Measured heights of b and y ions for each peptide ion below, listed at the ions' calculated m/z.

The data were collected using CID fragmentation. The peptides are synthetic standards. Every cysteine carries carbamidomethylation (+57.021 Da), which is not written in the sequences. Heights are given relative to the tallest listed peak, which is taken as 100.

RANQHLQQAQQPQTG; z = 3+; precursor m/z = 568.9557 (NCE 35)
<peaks>
1) 177.0870:4 (y(2))
2) 228.1455:1 (b(2))
3) 304.1566:1 (b(5)^2)
4) 305.1456:1 (y(3))
5) 342.1884:1 (b(3))
6) 402.1983:37 (y(4))
7) 424.7279:9 (b(7)^2)
8) 470.2470:19 (b(4))
9) 524.2758:14 (b(9)^2)
10) 530.2569:7 (y(5))
11) 588.3051:18 (b(10)^2)
12) 607.3059:4 (b(5))
13) 652.3344:100 (b(11)^2)
14) 658.3155:2 (y(6))
15) 682.3393:2 (y(12)^2)
16) 700.8607:2 (b(12)^2)
17) 720.3900:48 (b(6))
18) 729.3526:3 (y(7))
19) 739.3608:1 (y(13)^2)
20) 764.8900:84 (b(13)^2)
21) 774.8793:1 (y(14)^2)
22) 815.4139:11 (b(14)^2)
23) 848.4485:8 (b(7))
24) 857.4112:1 (y(8))
25) 976.5071:1 (b(8))
26) 1047.5443:2 (b(9))
</peaks>

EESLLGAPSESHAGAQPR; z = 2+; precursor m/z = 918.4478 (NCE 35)
<peaks>
1) 259.0925:1 (b(2))
2) 272.1717:2 (y(2))
3) 346.1245:1 (b(3))
4) 400.2303:3 (y(3))
5) 459.2086:1 (b(4))
6) 471.2674:1 (y(4))
7) 476.7334:1 (y(9)^2)
8) 520.2494:1 (y(10)^2)
9) 528.2889:9 (y(5))
10) 568.7758:9 (y(11)^2)
11) 572.2926:1 (b(5))
12) 599.3260:8 (y(6))
13) 604.2944:3 (y(12)^2)
14) 619.2884:1 (b(12)^2)
15) 629.3141:1 (b(6))
16) 632.8051:8 (y(13)^2)
17) 683.3177:2 (b(14)^2)
18) 689.3471:9 (y(14)^2)
19) 700.3512:5 (b(7))
20) 736.3849:5 (y(7))
21) 745.8892:4 (y(15)^2)
22) 782.8655:1 (b(16)^2)
23) 789.4052:9 (y(16)^2)
24) 797.4039:1 (b(8))
25) 823.4169:9 (y(8))
26) 884.4360:1 (b(9))
27) 952.4595:2 (y(9))
28) 1013.4786:1 (b(10))
29) 1039.4916:3 (y(10))
30) 1100.5106:1 (b(11))
31) 1136.5443:100 (y(11))
32) 1207.5814:9 (y(12))
33) 1237.5696:3 (b(12))
34) 1264.6029:34 (y(13))
35) 1308.6067:5 (b(13))
36) 1365.6281:1 (b(14))
37) 1377.6870:5 (y(14))
38) 1436.6652:3 (b(15))
39) 1490.7710:1 (y(15))
40) 1564.7238:4 (b(16))
41) 1577.8031:1 (y(16))
42) 1661.7766:1 (b(17))
43) 1706.8456:1 (y(17))
</peaks>

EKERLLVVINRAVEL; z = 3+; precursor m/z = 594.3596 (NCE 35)
<peaks>
1) 194.0974:1 (b(3)^2)
2) 258.1448:1 (b(2))
3) 261.1445:6 (y(2))
4) 272.1479:1 (b(4)^2)
5) 294.1792:1 (y(5)^2)
6) 328.6899:1 (b(5)^2)
7) 351.2007:1 (y(6)^2)
8) 360.2129:2 (y(3))
9) 385.2320:2 (b(6)^2)
10) 387.1874:1 (b(3))
11) 407.7427:3 (y(7)^2)
12) 431.2500:2 (y(4))
13) 434.7662:9 (b(7)^2)
14) 457.2769:4 (y(8)^2)
15) 484.3004:15 (b(8)^2)
16) 506.8111:2 (y(9)^2)
17) 540.8424:9 (b(9)^2)
18) 543.2885:1 (b(4))
19) 563.3531:2 (y(10)^2)
20) 587.3511:2 (y(5))
21) 597.8639:1 (b(10)^2)
22) 656.3726:2 (b(5))
23) 675.9144:5 (b(11)^2)
24) 697.9457:3 (y(12)^2)
25) 701.3940:20 (y(6))
26) 711.4330:18 (b(12)^2)
27) 760.9672:58 (b(13)^2)
28) 762.4670:12 (y(13)^2)
29) 769.4567:6 (b(6))
30) 814.4781:22 (y(7))
31) 825.4885:100 (b(14)^2)
32) 826.5145:19 (y(14)^2)
33) 868.5251:6 (b(7))
34) 913.5466:14 (y(8))
35) 967.5935:3 (b(8))
36) 1012.6149:5 (y(9))
37) 1080.6776:1 (b(9))
38) 1125.6990:1 (y(10))
39) 1238.7831:1 (y(11))
40) 1520.9271:1 (b(13))
</peaks>

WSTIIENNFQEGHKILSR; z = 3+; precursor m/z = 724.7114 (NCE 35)
<peaks>
1) 262.1510:2 (y(2))
2) 274.1186:4 (b(2))
3) 375.1663:6 (b(3))
4) 375.2350:6 (y(3))
5) 377.2401:3 (y(6)^2)
6) 405.7509:2 (y(7)^2)
7) 470.2722:8 (y(8)^2)
8) 488.2504:5 (b(4))
9) 488.3191:5 (y(4))
10) 534.3015:2 (y(9)^2)
11) 601.3344:5 (b(5))
12) 616.4141:7 (y(5))
13) 664.8571:12 (y(11)^2)
14) 730.3770:1 (b(6))
15) 753.4730:2 (y(6))
16) 786.3999:45 (y(13)^2)
17) 810.4944:3 (y(7))
18) 842.9075:100 (b(14)^2)
19) 842.9419:100 (y(14)^2)
20) 899.4496:26 (b(15)^2)
21) 899.4839:26 (y(15)^2)
22) 939.5370:3 (y(8))
23) 950.0078:50 (y(16)^2)
24) 958.4629:2 (b(8))
25) 993.5238:19 (y(17)^2)
26) 999.5076:2 (b(17)^2)
27) 1067.5956:3 (y(9))
28) 1105.5312:1 (b(9))
29) 1214.6641:1 (y(10))
30) 1233.5898:1 (b(10))
31) 1362.6324:1 (b(11))
32) 1442.7499:1 (y(12))
33) 1571.7925:1 (y(13))
</peaks>

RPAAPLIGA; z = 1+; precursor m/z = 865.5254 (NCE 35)
<peaks>
1) 254.1611:33 (b(2))
2) 260.1605:6 (y(3))
3) 325.1983:15 (b(3))
4) 396.2354:13 (b(4))
5) 470.2973:46 (y(5))
6) 493.2881:3 (b(5))
7) 541.3344:20 (y(6))
8) 606.3722:19 (b(6))
9) 612.3715:4 (y(7))
10) 709.4243:33 (y(8))
11) 719.4563:21 (b(7))
12) 776.4777:100 (b(8))
</peaks>

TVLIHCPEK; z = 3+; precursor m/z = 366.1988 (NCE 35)
<peaks>
1) 138.5813:1 (y(2)^2)
2) 147.1128:1 (y(1))
3) 187.1077:1 (y(3)^2)
4) 201.1234:11 (b(2))
5) 267.1230:1 (y(4)^2)
6) 276.1554:1 (y(2))
7) 282.6788:1 (b(5)^2)
8) 314.2074:1 (b(3))
9) 335.6525:5 (y(5)^2)
10) 373.2082:1 (y(3))
11) 411.2206:1 (b(7)^2)
12) 427.2915:1 (b(4))
13) 448.7366:100 (y(7)^2)
14) 475.7419:1 (b(8)^2)
15) 498.2708:7 (y(8)^2)
16) 533.2388:1 (y(4))
17) 564.3504:1 (b(5))
18) 670.2977:2 (y(5))
19) 724.3810:1 (b(6))
20) 783.3818:1 (y(6))
21) 896.4658:1 (y(7))
</peaks>

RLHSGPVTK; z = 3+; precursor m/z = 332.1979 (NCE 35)
<peaks>
1) 147.1128:37 (y(1))
2) 174.1181:1 (y(3)^2)
3) 204.1293:100 (b(3)^2)
4) 222.6445:58 (y(4)^2)
5) 247.6453:76 (b(4)^2)
6) 248.1605:76 (y(2))
7) 251.1552:15 (y(5)^2)
8) 270.1924:45 (b(2))
9) 276.1561:45 (b(5)^2)
10) 294.6712:56 (y(6)^2)
11) 347.2289:5 (y(3))
12) 363.2007:26 (y(7)^2)
13) 374.2166:83 (b(7)^2)
14) 407.2514:98 (b(3))
15) 419.7427:16 (y(8)^2)
16) 424.7405:94 (b(8)^2)
17) 444.2816:62 (y(4))
18) 494.2834:13 (b(4))
19) 501.3031:34 (y(5))
20) 551.3049:16 (b(5))
21) 588.3351:60 (y(6))
22) 725.3940:1 (y(7))
23) 747.4260:2 (b(7))
</peaks>